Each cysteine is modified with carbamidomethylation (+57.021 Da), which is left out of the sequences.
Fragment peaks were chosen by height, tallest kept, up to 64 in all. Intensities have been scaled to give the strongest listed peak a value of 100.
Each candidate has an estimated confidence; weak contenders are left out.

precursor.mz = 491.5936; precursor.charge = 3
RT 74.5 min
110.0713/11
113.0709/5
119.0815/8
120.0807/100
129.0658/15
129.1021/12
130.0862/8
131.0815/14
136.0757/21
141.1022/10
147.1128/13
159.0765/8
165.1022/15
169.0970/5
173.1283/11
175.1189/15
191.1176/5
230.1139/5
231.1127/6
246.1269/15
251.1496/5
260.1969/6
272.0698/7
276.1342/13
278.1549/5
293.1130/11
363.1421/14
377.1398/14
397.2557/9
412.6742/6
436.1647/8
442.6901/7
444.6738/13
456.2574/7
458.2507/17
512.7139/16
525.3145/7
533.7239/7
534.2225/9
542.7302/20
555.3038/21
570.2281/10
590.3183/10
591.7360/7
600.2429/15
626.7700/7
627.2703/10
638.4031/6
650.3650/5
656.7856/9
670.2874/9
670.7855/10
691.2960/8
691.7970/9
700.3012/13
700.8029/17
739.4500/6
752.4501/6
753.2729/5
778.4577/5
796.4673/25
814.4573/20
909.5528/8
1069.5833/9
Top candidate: GAFQCLGTIQHLK
Estimated confidence: very high, 99%
Modifications: only the fixed ones | Formula: C65H105N19O18S | Monoisotopic mass: 1471.7606 Da | Precursor mass error: -1.1 ppm | Cleavages seen: 11 of 12 | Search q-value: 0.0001 | Measured neutral mass: 1471.759 Da
Assigned peaks: 120.0807 = Imm-F, 796.4673 = y7+, 129.0658 = b2+, 276.1342 = b3+, 147.1128 = y1+, 129.1021 = y1-H2O+, 110.0713 = Imm-H, 590.3183 = y10-H2O++, 1069.5833 = y9+, 397.2557 = y3+, 909.5528 = y8+, 436.1647 = internal FQC, 130.0862 = y1-NH3+, 525.3145 = y4+, 260.1969 = y2+, 638.4031 = y5+, 739.4500 = y6+, 778.4577 = y7-H2O+

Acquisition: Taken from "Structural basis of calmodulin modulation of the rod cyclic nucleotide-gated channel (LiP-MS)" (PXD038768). organism=Bos taurus. The sample: material: rod outer segment membranes. Protein cleavage by trypsin. The peptide ions were fragmented by HCD; the mass spectrometer was Orbitrap Exploris 480.